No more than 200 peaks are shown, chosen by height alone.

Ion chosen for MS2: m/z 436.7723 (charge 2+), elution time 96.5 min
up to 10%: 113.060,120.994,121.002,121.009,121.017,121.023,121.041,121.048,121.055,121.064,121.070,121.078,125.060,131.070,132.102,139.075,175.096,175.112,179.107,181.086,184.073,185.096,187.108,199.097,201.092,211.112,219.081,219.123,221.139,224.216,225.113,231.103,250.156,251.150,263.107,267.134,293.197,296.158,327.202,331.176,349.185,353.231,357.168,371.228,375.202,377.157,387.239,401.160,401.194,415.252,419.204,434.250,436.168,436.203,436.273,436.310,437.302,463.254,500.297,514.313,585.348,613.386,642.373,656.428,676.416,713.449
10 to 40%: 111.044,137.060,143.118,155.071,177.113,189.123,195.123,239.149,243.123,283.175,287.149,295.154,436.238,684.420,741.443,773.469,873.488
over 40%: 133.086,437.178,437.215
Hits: {"VPRFLAGL": "very strong"}
Intensity explained: 18%; Bonds covered: 7 of 7; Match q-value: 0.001
Fragment assignments:
132.102 → y_1
189.123 → y_2
353.231 → b_3
371.228 → b_7^2
387.239 → y_7^2
500.297 → b_4
613.386 → b_5
656.428 → a_6
676.416 → y_6
684.420 → b_6
713.449 → a_7
741.443 → b_7
773.469 → y_7

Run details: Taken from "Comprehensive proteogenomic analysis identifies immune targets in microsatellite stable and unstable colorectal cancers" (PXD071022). Sample from Homo sapiens. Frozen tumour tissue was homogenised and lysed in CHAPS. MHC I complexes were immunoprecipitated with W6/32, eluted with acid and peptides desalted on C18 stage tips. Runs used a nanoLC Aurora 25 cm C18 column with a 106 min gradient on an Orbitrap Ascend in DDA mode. The sample: material: primary tumor tissue (colon); clinical group: colorectal adenocarcinoma; extract: HLA class I peptides (W6/32 immunoprecipitation). These are peptides measured without any protease digest. Acquisition was done on Orbitrap Ascend.